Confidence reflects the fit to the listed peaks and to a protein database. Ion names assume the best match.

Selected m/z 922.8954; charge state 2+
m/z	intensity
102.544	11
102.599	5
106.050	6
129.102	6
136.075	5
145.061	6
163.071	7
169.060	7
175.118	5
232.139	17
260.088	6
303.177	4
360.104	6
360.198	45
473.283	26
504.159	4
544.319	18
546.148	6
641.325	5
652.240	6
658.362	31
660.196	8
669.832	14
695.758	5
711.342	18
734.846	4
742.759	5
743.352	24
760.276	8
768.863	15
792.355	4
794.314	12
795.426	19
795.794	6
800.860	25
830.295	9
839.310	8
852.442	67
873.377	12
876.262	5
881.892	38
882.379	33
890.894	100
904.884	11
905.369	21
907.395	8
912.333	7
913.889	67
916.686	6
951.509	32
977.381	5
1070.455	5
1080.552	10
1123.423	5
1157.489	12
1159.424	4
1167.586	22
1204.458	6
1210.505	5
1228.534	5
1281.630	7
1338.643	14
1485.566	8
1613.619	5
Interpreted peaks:
y1+ +R	175.118
y2+ +G	232.139
y3+ +A	303.177
y4+ +G	360.198
y5+ +L	473.283
y6+ +A	544.319
y7+ +N	658.362
y8+ +H	795.426
y9+ +G	852.442
y10+ +V	951.509
y11+ +E	1080.552
y12+ +S	1167.586
y13+ +N	1281.630
y14+ +G	1338.643
y14++	669.832
y15++ +M(+15.99)	743.352
y16++ +D	800.860
b3+ +EDD	360.104
y15-CH4SO++	711.342
y16-CH4SO++	768.863
y16-NH3++	792.355
b5-H2O+	546.148
b6-H2O+	660.196
b8-H2O+	876.262
b11-CH4SO+	1123.423
precursor-CH4SO++	890.894
precursor-H2O++	913.889
Peptide candidates:
1. EDDM(+15.99)GNSEVGHNALGAGR | firm
Modifications: oxidation on M4
Calculated monoisotopic mass: 1843.7755 Da
Intensity explained: 66%
Measured neutral mass: 1843.776 Da

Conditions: The sample was prepared from Marchantia polymorpha. Experimental condition: run type: fraction series; material: thallus with rhizoids; pooled conditions: Tak-1, Tak-2, Mpfer-1, Mpmri-1; extract: strong cation exchange fractionation; fraction: SCX fraction 6. The protease here was trypsin. Precursors were fragmented using HCD; instrument: Q Exactive Plus.